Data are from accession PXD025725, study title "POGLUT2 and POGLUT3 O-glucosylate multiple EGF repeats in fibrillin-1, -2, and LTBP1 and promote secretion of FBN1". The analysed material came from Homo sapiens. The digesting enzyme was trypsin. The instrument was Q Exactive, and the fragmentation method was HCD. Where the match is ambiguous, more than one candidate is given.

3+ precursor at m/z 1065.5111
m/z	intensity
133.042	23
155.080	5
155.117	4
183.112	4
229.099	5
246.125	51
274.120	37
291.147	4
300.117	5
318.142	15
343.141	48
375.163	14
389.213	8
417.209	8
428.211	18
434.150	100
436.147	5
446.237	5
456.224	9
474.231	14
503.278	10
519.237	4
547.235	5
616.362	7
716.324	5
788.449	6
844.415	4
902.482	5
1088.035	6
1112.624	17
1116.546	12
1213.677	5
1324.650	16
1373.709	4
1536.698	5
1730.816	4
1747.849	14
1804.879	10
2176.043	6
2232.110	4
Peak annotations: [(503.278, "y4"), (616.362, "y5 +L"), (788.449, "y7 +TA"), (902.482, "y8 +N"), (1112.624, "y10 +PL"), (1213.677, "y11 +T"), (1373.709, "y12 +C[+57.0215]"), (1747.849, "y15 +PNY"), (2232.110, "y19"), (1116.546, "y19++"), (1324.650, "y23++"), (274.120, "b2 +C[+57.0215]L"), (434.150, "b3 +C[+57.0215]"), (547.235, "b4 +L"), (1730.816, "y15-NH3"), (133.042, "a1"), (246.125, "a2"), (519.237, "a4"), (155.080, "internal PG"), (300.117, "internal PSD"), (318.142, "internal PGY"), (375.163, "internal PNY"), (417.209, "internal PGYV")]
Ranking:
1. C[+57.0215]LC[+57.0215]LPGYVPSDK[+57.0215]PNYC[+57.0215]TPLNTALNLEK [very weak]
2. C[+57.0215]LC[+57.0215]LPGYVPSD[+57.0215]KPNYC[+57.0215]TPLNTALNLEK [very weak]